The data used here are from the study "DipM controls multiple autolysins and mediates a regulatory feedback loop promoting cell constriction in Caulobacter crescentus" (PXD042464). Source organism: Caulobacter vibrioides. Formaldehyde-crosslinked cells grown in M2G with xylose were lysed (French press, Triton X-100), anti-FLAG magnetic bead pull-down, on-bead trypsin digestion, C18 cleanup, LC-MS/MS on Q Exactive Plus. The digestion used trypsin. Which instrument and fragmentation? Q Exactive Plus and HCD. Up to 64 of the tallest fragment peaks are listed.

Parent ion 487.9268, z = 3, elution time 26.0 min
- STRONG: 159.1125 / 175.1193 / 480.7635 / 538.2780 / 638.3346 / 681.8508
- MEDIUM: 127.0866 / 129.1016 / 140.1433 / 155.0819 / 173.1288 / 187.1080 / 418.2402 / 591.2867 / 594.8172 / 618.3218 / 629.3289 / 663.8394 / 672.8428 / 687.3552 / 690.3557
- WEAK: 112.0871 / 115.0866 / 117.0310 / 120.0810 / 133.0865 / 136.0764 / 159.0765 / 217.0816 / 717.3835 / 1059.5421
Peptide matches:
#1 VSSLDASLRDATAR - very strong, 99%
Molecular formula: C59H104N20O23
Precursor error: +0.2 ppm
Backbone bonds with an ion: 7 of 13
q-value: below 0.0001
Source protein: Intermediate filament-like cell shape determinant creS (creS, A0A0H3CD98)
Location: 157-170
Protein's organism: Caulobacter vibrioides
Measured neutral mass: 1460.759 Da
Order taken from the database: A6-D10, A11-A13
Fragment matches:
112.0871: immonium R-NH3
159.0765: AS internal
159.1125: a2
175.1193: y1
187.1080: b2
418.2402: y4
480.7635: y9²⁺
538.2780: y10²⁺
594.8172: y11²⁺
629.3289: y12-H2O²⁺
638.3346: y12²⁺
672.8428: y13-H2O²⁺
681.8508: y13²⁺